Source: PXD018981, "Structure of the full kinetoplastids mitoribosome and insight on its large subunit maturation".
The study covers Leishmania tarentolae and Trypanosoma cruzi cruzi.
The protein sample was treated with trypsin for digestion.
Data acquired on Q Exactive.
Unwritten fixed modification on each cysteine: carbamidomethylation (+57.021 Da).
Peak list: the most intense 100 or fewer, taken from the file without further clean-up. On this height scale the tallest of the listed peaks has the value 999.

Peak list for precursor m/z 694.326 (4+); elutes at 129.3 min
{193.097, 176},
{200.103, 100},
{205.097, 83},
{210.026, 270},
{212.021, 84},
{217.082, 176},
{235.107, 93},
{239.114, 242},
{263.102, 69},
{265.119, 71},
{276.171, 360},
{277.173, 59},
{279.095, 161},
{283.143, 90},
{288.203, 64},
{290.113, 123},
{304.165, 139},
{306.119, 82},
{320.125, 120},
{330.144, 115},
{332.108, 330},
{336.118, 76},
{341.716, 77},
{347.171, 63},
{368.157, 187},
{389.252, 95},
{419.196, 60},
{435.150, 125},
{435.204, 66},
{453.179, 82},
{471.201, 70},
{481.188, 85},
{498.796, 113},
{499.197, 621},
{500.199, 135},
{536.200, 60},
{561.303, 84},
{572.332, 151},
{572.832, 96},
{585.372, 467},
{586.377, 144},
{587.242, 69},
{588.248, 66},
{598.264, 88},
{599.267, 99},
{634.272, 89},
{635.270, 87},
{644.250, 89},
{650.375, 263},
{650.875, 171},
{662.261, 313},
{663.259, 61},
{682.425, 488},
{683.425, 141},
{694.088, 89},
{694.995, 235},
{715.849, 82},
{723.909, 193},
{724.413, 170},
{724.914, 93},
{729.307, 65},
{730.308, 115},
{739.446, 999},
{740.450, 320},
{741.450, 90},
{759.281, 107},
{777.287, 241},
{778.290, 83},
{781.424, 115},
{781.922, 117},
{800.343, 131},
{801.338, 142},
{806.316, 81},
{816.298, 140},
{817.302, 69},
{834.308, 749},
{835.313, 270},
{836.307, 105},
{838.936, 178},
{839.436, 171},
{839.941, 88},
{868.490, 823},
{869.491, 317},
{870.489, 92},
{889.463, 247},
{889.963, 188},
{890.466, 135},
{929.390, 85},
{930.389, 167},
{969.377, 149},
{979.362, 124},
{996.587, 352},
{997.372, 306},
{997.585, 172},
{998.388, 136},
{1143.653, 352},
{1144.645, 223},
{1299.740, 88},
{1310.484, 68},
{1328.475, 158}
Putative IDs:
1) HTEMYDGYTDDFGVFKEGPPVTLR, 99%
Molecular formula: C125H180N30O40S
Share of listed intensity explained: 79%
Bonds covered: 19 of 23
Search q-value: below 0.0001
Protein match: Ribosomal protein L2, putative (LtaPh_0802700, A0A640KEJ0)
Protein's organism: Leishmania tarentolae
Annotated peaks:
- 288.203: y2 +LR
- 389.252: y3 +T
- 585.372: y5 +PV
- 682.425: y6 +P
- 341.716: y6^2
- 739.446: y7 +G
- 868.490: y8 +E
- 996.587: y9 +K
- 498.796: y9^2
- 1143.653: y10 +F
- 572.332: y10^2
- 1299.740: y12 +GV
- 650.375: y12^2
- 723.909: y13^2 +F
- 781.424: y14^2 +D
- 838.936: y15^2 +D
- 889.463: y16^2 +T
- 239.114: b2 +HT
- 368.157: b3 +E
- 499.197: b4 +M
- 662.261: b5 +Y
- 777.287: b6 +D
- 834.308: b7 +G
- 997.372: b8 +Y
- 1328.475: b11 +TDD
- 481.188: b4-H2O
- 644.250: b5-H2O
- 759.281: b6-H2O
- 816.298: b7-H2O
- 979.362: b8-H2O
- 471.201: a4
- 806.316: a7
- 969.377: a8
- 205.097: internal FG
- 217.082: internal TD
- 235.107: internal DF-CO
- 263.102: internal DF
- 265.119: internal YT
- 276.171: internal FK
- 279.095: internal YD
- 304.165: internal FGV
- 320.125: internal DFG
- 332.108: internal TDD
- 336.118: internal YDG
- 435.150: internal DDFG
- 277.173: internal FK M+1
- 500.199: b4 M+1
- 572.832: y10^2 M+1
- 586.377: y5 M+1
- 650.875: y12^2 M+1
- 663.259: b5 M+1
- 683.425: y6 M+1
- 724.413: y13^2 M+1
- 724.914: y13^2 M+2
- 740.450: y7 M+1
- 741.450: y7 M+2
- 778.290: b6 M+1
- 781.922: y14^2 M+1
- 817.302: b7-H2O M+1
- 835.313: b7 M+1
- 839.436: y15^2 M+1
- 839.941: y15^2 M+2
- 869.491: y8 M+1
- 870.489: y8 M+2
- 889.963: y16^2 M+1
- 890.466: y16^2 M+2
- 997.585: y9 M+1